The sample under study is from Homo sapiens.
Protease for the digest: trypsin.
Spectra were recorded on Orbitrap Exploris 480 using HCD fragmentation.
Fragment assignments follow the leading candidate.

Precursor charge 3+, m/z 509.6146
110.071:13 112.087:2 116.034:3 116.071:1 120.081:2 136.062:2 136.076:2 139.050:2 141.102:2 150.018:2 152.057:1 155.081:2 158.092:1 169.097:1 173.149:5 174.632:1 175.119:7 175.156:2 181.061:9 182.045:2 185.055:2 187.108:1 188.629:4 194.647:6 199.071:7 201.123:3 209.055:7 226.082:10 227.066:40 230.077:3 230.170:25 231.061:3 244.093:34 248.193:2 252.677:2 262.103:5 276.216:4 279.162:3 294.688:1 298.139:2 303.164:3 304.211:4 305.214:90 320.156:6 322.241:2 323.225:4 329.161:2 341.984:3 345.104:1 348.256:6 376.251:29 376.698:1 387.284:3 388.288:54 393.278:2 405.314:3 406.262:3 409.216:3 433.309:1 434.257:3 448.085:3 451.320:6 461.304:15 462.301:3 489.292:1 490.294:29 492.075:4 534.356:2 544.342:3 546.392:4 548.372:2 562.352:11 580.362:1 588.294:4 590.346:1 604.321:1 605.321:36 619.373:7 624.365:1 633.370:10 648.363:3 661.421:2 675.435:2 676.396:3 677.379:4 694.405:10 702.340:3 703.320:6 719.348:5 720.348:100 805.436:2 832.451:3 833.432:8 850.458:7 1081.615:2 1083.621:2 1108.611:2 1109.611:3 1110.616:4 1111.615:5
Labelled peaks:
262.10  y2 +EN
694.41  y3 +K[+304.2071]
376.25  b1 +[+304.2071]-A
490.29  b2 +N
605.32  b3 +D
720.35  b4 +D
833.43  b5 +L
633.37  b6²⁺ +K[+304.2071]
116.03  y1-NH3
244.09  y2-H2O
676.40  y3-H2O
677.38  y3-NH3
588.29  b3-NH3
702.34  b4-H2O
703.32  b4-NH3
624.37  b6-H2O²⁺
348.26  a1
462.30  a2
805.44  a5
345.10  NDD internal
661.42  DLK[+304.2071] internal
675.44  LK[+304.2071]E internal
305.21  intact tag
Best candidate: [+304.2071]-ANDDLK[+304.2071]EN
Est. probability: 0.99
Mods: a TMTpro tag on the N-terminus and a TMTpro tag on K6
Formula: C52[13C]14H109N13[15N]4O23
Calculated monoisotopic mass: 1525.8233 Da
Precursor error: -0.9 ppm
Matched intensity: 51%
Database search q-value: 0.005
Measured neutral mass: 1525.822 Da
Termini: one end was not made by the enzyme
Residues whose order the peaks leave open: E7-N8